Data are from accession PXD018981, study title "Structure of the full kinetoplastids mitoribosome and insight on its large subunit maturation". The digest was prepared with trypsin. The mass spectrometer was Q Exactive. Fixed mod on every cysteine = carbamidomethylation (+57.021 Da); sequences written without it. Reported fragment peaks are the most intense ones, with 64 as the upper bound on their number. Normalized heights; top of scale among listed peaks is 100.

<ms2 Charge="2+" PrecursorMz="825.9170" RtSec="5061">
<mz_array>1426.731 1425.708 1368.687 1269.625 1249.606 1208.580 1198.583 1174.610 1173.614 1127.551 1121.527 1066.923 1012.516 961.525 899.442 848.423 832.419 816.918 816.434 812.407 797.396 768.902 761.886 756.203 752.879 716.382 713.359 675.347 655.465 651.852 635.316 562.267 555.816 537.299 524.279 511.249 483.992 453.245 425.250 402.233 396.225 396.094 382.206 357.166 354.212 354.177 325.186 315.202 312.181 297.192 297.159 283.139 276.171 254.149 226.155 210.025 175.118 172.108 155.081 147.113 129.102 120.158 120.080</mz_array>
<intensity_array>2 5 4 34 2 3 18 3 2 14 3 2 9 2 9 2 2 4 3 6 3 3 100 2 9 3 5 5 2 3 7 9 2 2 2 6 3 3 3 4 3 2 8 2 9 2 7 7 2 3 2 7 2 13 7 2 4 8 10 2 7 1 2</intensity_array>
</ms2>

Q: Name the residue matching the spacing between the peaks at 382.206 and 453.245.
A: Here the gap is 71.039, a match for alanine (A) with its residue mass of 71.037.

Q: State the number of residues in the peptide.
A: Peptide length = 17 residues.

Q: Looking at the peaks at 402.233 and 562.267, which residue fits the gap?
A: gap=160.034; residue=cysteine (C) with carbamidomethylation; residue mass=160.031

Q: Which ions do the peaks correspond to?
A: 147.11 [y1 +K] | 315.20 [y3 +PA] | 402.23 [y4 +S] | 562.27 [y5 +C] | 675.35 [y6 +I] | 812.41 [y7 +H] | 899.44 [y8 +S] | 1012.52 [y9 +L] | 1127.55 [y10 +D] | 1198.58 [y11 +A] | 1269.63 [y12 +A] | 635.32 [y12^2] | 1368.69 [y13 +V] | 1425.71 [y14 +G] | 713.36 [y14^2] | 761.89 [y15^2 +P] | 797.40 [y16^2 +A] | 283.14 [b4] | 382.21 [b5 +V] | 453.25 [b6 +A] | 524.28 [b7 +A] | 1249.61 [b13] | 129.10 [y1-H2O] | 297.19 [y3-H2O] | 752.88 [y15-H2O^2] | 354.21 [a5] | 425.25 [a6] | 816.92 [precursor-H2O^2] | 155.08 [internal-PG] | 254.15 [internal-PGV] | 325.19 [internal-APGV] | 396.23 [internal-PGVAA] | 511.25 [internal-PGVAAD]

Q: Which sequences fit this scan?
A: GAPGVAADLSHICSPAK
Posterior probability: 99%
Alternatives: none found

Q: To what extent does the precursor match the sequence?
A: The m/z should be 825.9170 in theory, so the error is -0.1 ppm.

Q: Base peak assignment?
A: m/z 761.886 is y15^2: the last 15 residues (PGVAADLSHICSPAK), charge 2+.